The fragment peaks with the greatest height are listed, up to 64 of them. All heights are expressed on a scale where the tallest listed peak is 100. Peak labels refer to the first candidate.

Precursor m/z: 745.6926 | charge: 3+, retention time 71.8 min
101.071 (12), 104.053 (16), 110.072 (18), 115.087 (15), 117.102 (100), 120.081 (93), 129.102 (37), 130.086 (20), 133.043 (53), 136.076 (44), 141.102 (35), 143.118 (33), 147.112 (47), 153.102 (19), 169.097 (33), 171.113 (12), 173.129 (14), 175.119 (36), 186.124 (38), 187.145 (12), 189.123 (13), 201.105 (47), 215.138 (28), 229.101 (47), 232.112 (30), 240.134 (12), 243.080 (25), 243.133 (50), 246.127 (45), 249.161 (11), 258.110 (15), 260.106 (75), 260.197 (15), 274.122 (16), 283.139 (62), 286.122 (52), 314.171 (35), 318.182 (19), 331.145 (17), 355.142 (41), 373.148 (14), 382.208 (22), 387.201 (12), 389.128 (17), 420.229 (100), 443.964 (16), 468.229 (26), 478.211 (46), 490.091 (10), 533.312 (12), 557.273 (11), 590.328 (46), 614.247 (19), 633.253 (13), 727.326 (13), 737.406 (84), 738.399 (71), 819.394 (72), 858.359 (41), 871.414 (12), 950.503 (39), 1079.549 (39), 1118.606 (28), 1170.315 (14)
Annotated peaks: 420.23 y3, 120.08 immonium F, 737.41 y6, 260.11 b2, 283.14 int(PAN), 133.04 immonium C(cam), 286.12 int(PMG), 147.11 y1, 478.21 int(FGIC[Carbamidomethyl]), 590.33 y5, 950.50 y8, 129.10 y1-18, 232.11 a2, 1118.61 y10, 382.21 int(PANV), 130.09 y1-17, 318.18 int(FGI), 614.25 b6-18, 389.13 int(C[Carbamidomethyl]PM), 331.15 int(GIC[Carbamidomethyl]), 104.05 immonium M, 260.20 y2, 258.11 int(AAD), 727.33 b7-18, 533.31 y4, 557.27 int(PMGSIA)
Top candidate: VC[Carbamidomethyl]PMGSIAADDPANVFGIC[Carbamidomethyl]IK, 0.90
Precursor mass error: +1.2 ppm
Cleavages seen: 9 of 20
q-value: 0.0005
Measured neutral mass: 2234.056 Da

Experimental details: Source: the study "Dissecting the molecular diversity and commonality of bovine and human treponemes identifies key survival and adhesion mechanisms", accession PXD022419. The enzyme used for digestion was trypsin. Instrument | Q Exactive.